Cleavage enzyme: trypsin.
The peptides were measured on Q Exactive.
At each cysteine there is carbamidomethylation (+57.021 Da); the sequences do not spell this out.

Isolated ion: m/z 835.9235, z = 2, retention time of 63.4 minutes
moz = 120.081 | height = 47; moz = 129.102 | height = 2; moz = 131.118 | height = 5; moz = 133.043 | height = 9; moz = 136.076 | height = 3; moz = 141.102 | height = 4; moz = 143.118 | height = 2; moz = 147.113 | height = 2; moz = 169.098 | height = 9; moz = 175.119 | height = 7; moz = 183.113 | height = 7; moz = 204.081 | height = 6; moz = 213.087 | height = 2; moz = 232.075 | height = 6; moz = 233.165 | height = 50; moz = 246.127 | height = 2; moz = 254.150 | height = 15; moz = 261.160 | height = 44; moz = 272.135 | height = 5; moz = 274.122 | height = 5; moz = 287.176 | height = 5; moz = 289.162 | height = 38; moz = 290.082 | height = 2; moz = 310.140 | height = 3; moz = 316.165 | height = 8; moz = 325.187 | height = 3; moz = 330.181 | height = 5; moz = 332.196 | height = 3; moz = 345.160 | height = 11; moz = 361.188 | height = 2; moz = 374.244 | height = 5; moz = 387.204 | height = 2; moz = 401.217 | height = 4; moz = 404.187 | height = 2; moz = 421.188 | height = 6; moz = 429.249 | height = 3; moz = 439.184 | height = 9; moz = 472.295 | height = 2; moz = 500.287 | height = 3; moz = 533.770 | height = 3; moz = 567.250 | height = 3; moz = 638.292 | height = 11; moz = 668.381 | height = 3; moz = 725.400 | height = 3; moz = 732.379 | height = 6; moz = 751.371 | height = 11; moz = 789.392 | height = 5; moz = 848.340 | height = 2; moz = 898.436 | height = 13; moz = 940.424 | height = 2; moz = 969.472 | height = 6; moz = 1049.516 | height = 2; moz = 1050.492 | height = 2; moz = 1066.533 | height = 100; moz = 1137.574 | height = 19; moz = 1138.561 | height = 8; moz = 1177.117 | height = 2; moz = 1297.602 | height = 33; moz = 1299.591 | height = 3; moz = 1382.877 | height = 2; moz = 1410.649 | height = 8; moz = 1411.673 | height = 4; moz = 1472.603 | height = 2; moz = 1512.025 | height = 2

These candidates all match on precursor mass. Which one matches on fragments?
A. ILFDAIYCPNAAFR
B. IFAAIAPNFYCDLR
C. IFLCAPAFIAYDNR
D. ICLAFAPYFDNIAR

(C)
b and y ions that find a matching peak: 3 for A, 3 for B, 14 for C and 6 for D.

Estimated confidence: 99%
Peak identities: 1066.533 is y9 | 233.165 is a2 | 120.081 is immonium F | 261.160 is b2 | 289.162 is y2 | 1297.602 is y11 | 1137.574 is y10 | 898.436 is y7 | 638.292 is y5 | 345.160 is LCA internal | 751.371 is y6 | 169.098 is AP internal | 133.043 is immonium C(cam) | 316.165 is PAF internal | 175.119 is y1 | 421.188 is FLC internal | 204.081 is CA-CO internal | 969.472 is y8 | 232.075 is CA internal | 272.135 is y2-NH3 | 274.122 is LC internal | 374.244 is b3 | 141.102 is AP-CO internal | 500.287 is PAFIA internal | 567.250 is y4 | 332.196 is AFI internal | 136.076 is immonium Y | 429.249 is PAFI internal | 533.770 is y9^2+ | 404.187 is y3 | 1049.516 is y9-NH3 | 387.204 is APAF internal | 246.127 is LC-CO internal